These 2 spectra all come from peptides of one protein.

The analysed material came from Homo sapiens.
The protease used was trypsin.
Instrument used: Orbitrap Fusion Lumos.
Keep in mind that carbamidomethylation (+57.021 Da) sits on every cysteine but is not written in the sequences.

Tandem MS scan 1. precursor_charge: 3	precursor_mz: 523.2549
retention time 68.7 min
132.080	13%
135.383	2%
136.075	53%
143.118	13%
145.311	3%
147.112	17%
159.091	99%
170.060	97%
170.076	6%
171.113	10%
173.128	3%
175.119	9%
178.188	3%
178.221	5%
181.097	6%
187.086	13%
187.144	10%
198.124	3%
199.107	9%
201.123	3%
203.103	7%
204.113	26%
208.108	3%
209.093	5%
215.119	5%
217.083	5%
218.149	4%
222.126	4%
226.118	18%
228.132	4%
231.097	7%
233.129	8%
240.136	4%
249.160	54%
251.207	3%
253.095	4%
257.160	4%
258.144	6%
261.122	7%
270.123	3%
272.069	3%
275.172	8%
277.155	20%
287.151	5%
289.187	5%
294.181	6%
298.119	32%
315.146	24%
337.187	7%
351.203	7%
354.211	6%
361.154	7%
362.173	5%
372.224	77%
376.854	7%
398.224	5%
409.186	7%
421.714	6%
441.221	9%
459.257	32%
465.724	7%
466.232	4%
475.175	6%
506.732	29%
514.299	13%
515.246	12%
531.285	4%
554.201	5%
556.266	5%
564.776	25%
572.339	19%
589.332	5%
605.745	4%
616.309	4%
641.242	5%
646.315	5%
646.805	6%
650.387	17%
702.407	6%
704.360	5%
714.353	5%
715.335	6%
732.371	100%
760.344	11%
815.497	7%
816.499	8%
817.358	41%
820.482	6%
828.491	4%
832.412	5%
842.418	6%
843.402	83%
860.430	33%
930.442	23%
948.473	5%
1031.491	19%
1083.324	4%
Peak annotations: y1 = 175.119 | y3 = 441.221 | y6 = 760.344 | y7 = 817.358 | y7^2+ = 409.186 | y8 = 930.442 | y8^2+ = 465.724 | y9 = 1031.491 | y10^2+ = 564.776 | y10^3+ = 376.854 | y11^2+ = 646.315 | b2 = 277.155 | y10-NH3^2+ = 556.266 | a2 = 249.160 | internal-YPT = 362.173 | imm(Y) = 136.075
Top hit: YIYPTIGGFDHER (prob. 99%)

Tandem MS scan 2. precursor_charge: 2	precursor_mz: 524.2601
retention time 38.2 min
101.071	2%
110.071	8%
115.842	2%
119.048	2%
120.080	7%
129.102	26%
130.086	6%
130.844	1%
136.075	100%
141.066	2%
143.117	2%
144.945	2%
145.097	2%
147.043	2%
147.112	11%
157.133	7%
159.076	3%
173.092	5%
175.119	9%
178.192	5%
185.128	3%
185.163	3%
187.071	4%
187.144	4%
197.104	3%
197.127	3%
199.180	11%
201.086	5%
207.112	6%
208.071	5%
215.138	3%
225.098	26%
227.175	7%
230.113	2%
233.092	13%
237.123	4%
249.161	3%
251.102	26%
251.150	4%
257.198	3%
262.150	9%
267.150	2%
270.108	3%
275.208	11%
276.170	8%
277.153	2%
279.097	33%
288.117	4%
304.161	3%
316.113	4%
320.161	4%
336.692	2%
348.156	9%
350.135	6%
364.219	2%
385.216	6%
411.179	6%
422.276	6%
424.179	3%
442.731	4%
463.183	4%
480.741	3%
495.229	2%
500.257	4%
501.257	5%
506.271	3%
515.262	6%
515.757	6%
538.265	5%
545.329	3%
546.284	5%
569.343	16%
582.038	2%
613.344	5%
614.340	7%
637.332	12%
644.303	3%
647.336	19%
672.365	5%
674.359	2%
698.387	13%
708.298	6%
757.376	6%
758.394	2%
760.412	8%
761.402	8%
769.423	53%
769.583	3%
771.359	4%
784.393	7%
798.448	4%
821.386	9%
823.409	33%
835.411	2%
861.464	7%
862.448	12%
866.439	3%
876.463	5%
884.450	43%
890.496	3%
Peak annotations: y1 = 147.112 | y2 = 275.208 | y3 = 422.276 | y4 = 569.343 | y5 = 698.387 | y6 = 769.423 | y6^2+ = 385.216 | y7 = 884.450 | y7^2+ = 442.731 | b2 = 279.097 | b3 = 350.135 | y1-H2O = 129.102 | y1-NH3 = 130.086 | y2-H2O = 257.198 | y7-H2O = 866.439 | a2 = 251.102 | internal-DA-CO = 159.076 | internal-AE-CO = 173.092 | internal-DA = 187.071 | internal-AE = 201.086 | internal-FK = 276.170 | internal-DAE = 316.113 | internal-AEF = 348.156 | internal-DAEF = 463.183 | imm(F) = 120.080 | imm(Y) = 136.075
Top hit: YDAEFFKK (prob. 99%)

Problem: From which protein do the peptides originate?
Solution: NBAS subunit of NRZ tethering complex (NBAS, A2RRP1).